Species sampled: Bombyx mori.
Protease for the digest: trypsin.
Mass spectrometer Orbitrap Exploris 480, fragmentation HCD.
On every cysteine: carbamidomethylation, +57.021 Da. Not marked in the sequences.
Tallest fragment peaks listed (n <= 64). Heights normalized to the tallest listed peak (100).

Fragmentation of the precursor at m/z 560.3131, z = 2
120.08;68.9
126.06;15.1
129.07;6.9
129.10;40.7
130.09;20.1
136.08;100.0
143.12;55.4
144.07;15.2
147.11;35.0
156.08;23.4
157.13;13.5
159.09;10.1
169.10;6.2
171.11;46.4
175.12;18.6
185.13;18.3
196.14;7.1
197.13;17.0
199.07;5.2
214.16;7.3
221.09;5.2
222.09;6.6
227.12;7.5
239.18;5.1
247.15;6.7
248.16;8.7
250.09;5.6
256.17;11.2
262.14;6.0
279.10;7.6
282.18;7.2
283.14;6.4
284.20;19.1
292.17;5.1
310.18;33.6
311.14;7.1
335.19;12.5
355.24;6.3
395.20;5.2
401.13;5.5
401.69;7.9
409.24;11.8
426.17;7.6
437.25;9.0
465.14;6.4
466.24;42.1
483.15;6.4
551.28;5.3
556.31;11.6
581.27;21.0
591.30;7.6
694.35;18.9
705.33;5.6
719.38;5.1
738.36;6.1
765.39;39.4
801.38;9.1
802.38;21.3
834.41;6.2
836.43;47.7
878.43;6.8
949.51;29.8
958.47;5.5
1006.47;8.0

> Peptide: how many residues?
The peptide is 11 residues long.

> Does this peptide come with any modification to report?
No, none to report.

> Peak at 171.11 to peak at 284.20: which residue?
Taking the difference yields 113.09, in agreement with leucine or isoleucine (L/I), residue mass 113.08.

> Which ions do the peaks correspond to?
175.12 y1 +R, 395.20 y3 +GY, 466.24 y4 +A, 581.27 y5 +D, 694.35 y6 +L, 765.39 y7 +A, 836.43 y8 +A, 949.51 y9 +L, 171.11 b2 +AV, 284.20 b3 +L, 355.24 b4 +A, 143.12 a2, 129.07 AG internal, 157.13 LA-CO internal, 185.13 LA internal, 221.09 GY internal, 256.17 LAA internal, 136.08 immonium Y

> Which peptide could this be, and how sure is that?
AVLAALDAGYR, very high

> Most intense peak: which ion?
The peak at m/z 136.08 belongs to immonium Y, i.e. the immonium ion of tyrosine.